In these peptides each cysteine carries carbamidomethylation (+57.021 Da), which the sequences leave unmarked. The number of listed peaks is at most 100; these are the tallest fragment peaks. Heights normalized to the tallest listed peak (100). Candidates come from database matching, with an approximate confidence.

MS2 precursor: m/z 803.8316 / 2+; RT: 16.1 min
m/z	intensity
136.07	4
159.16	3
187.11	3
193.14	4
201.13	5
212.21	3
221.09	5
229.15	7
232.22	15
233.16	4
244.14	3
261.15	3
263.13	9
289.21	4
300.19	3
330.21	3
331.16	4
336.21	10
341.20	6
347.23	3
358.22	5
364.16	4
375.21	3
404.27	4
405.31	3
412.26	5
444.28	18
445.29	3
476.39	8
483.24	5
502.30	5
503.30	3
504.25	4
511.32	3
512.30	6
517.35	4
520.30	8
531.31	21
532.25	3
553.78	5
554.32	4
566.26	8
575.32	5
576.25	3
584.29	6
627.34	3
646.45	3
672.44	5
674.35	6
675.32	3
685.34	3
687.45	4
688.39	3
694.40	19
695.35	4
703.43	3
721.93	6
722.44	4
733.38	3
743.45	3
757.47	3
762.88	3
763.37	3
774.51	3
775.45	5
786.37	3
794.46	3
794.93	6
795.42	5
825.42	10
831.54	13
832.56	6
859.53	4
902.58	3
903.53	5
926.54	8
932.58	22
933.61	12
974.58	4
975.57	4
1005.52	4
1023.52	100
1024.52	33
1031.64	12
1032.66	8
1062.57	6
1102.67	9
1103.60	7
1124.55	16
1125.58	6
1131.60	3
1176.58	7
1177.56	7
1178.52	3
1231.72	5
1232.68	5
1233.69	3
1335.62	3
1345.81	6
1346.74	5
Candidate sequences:
* GYDM[Oxidation]TPTMYSPDGR (confidence 99%)
Mods: oxidation on M4 | Calculated monoisotopic mass: 1605.6439 Da | Precursor mass error: +2.9 ppm | Matched intensity: 45% | Source protein: Proteasome endopeptidase complex (Nmar_1314, A9A2H1) | Precursor neutral mass: 1605.649 Da | Residues whose order the peaks leave open: G1-Y2, G13-R14
Explained peaks: 232.22 [y2+]; 347.23 [y3+]; 444.28 [y4+]; 531.31 [y5+]; 694.40 [y6+]; 825.42 [y7+]; 926.54 [y8+]; 1023.52 [y9+]; 1124.55 [y10+]; 221.09 [b2+]; 336.21 [b3+]; 483.24 [b4+]; 584.29 [b5+]; 330.21 [y3-NH3+]; 1005.52 [y9-H2O+]; 566.26 [b5-H2O+]; 193.14 [a2+]; 136.07 [imm(Y)]; 445.29 [y4+ M+1]; 532.25 [y5+ M+1]; 695.35 [y6+ M+1]; 1024.52 [y9+ M+1]; 1125.58 [y10+ M+1]

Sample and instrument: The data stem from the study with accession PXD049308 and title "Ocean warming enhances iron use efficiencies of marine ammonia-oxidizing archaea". The specimen is from Nitrosopumilus maritimus SCM1. Conditions of this sample: strain: SCM1; material: whole cells; medium: trace metal clean medium with 1 mM ammonia. The protein sample was treated with trypsin for digestion. Measurements were performed with Orbitrap Fusion as the instrument. Fragment m/z values are accurate only to about 0.5.